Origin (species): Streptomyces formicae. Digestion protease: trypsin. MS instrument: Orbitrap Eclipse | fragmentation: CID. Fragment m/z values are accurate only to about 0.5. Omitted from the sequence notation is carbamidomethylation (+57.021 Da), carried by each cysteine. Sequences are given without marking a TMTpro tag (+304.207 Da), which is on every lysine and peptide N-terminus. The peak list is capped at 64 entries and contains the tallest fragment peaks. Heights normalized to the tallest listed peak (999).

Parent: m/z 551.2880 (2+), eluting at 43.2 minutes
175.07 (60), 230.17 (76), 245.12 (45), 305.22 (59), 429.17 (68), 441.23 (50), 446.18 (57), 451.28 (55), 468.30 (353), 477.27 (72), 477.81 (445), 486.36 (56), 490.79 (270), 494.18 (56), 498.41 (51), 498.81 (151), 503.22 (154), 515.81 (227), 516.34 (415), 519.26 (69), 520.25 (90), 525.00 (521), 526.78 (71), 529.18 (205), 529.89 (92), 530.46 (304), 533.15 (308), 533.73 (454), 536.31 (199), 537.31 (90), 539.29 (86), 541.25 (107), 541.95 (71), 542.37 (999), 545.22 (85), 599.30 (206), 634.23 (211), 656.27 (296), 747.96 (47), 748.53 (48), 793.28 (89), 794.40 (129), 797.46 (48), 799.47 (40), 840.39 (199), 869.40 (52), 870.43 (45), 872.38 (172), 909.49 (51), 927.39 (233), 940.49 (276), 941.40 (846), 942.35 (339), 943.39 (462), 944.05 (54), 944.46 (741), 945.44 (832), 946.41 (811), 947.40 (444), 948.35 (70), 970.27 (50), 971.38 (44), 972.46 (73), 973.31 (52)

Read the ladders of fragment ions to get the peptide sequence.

The precursor's neutral mass is 1100.561 Da, given m/z 551.2880 and charge 2+.

Start at 19.018 (water plus a proton) and follow the y series from the C-terminus:
y1 175.07: +156.05 = R
y? 446.18: +271.11 = a gap (could be D + R, in either order)
y? 503.22: +57.04 = G
y? 634.23: +131.01 = M
Final y -> MH+: 467.34 = Y with the terminal +304.21

Start at 1.007 (a proton) and follow the b series from the N-terminus:
b1 468.30: +467.29 = Y with the terminal +304.21
b2 599.30: +131.00 = M
b3 656.27: +56.97 = G
b5 840.39: +184.12 = a gap (could be A + L/I, or P + S, in either order)
b6 927.39: +87.00 = S
Interval from the last b ion to the full peptide (MH+ less H2O): 156.17 = R

Together the steps give YMG<gap 184.12>SR, with each open stretch written as its mass.

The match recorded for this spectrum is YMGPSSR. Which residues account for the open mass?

184.12 Da is PS, whose residues add up to 184.085.
Peptide mass: 1100.561 Da (calculated).

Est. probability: 99%
Matched peaks: y1 at 175.07, y2-NH3 at 245.12, y4-NH3 at 429.17, y4 at 446.18, b1 at 468.30, y5 at 503.22, parent-H2O++ at 542.37, b2 at 599.30, y6 at 634.23, b3 at 656.27, b5 at 840.39, b6-H2O at 909.49, b6 at 927.39